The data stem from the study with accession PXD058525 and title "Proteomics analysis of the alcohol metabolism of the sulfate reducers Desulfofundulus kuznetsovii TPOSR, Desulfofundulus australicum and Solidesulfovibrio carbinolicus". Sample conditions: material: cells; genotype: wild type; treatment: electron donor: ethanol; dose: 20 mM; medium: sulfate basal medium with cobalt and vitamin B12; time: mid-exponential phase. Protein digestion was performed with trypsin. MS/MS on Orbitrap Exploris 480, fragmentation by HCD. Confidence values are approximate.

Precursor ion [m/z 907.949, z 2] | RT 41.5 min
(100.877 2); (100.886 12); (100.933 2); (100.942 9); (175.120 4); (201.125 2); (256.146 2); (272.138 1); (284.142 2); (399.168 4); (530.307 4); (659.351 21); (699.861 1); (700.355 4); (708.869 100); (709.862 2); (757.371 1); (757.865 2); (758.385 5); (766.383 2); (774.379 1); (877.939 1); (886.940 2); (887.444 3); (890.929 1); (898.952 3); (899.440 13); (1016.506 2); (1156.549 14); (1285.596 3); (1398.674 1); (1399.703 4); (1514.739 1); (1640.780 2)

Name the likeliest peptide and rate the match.
PWDPFRELDELQNR
Posterior probability: 0.99

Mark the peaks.
175.120: y1 | 530.307: y4 | 659.351: y5 | 774.379: y6 | 1016.506: y8 | 708.869: y11^2 | 766.383: y12^2 | 284.142: b2 | 399.168: b3 | 1156.549: b9 | 1285.596: b10 | 1398.674: b11 | 1640.780: b13 | 272.138: y2-NH3 | 1399.703: y11-NH3 | 699.861: y11-H2O^2 | 700.355: y11-NH3^2 | 1514.739: y12-NH3 | 757.371: y12-H2O^2 | 757.865: y12-NH3^2 | 256.146: a2 | 898.952: precursor-H2O^2 | 899.440: precursor-NH3^2 | 758.385: internal PFRELD